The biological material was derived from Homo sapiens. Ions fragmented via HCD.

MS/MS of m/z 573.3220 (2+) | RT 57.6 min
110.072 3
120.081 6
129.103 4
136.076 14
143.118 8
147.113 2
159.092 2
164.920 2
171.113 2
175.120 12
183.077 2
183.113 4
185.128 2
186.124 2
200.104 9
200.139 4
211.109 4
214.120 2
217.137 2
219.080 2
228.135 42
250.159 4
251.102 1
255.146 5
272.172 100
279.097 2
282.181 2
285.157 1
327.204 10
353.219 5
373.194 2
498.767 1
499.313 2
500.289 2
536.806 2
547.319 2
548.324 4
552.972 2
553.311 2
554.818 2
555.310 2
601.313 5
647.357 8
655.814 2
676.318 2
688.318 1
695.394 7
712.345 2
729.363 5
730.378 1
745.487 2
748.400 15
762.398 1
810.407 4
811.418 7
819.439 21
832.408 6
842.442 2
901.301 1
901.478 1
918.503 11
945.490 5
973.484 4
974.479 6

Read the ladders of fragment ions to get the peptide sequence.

The precursor is at m/z 573.3220, its charge is 2+, and its neutral mass is 1144.629 Da.

y series, read from the C-terminus, starting from water plus a proton (19.018):
y1 175.120: +156.102 = R
y2 272.172: +97.052 = P
y4 500.289: +228.117 = possibly D + L/I, or E + V
y5 647.357: +147.068 = F
y6 748.400: +101.043 = T
y7 819.439: +71.039 = A
y8 918.503: +99.064 = V
Gap between the last y ion and the whole peptide (MH+): 227.13 = possibly A + R, or L/I + N, or Q + V

We read the b series from the N-terminus, starting from a proton (1.007):
b2 228.135: +227.128 = possibly A + R, or L/I + N, or Q + V
b3 327.204: +99.069 = V

Reading, N- to C-terminus: [227.128 Da]VATF[228.117 Da]PR (unresolved stretches are given as masses).

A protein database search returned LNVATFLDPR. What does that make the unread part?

LN weighs 227.127, for the gap of 227.128.
LD weighs 228.111, for the gap of 228.117.
The whole peptide comes to 1144.624 Da, against 1144.629 measured.

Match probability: 99%
Peak labels: 175.120 [y_1 +R], 272.172 [y_2 +P], 500.289 [y_4 +LD], 647.357 [y_5 +F], 748.400 [y_6 +T], 819.439 [y_7 +A], 918.503 [y_8 +V], 228.135 [b_2 +LN], 327.204 [b_3 +V], 255.146 [y_2-NH3], 901.478 [y_8-NH3], 211.109 [b_2-NH3], 200.139 [a_2], 143.118 [int VA-CO], 171.113 [int VA], 186.124 [int NV-CO], 214.120 [int NV], 285.157 [int NVA], 120.081 [immonium F]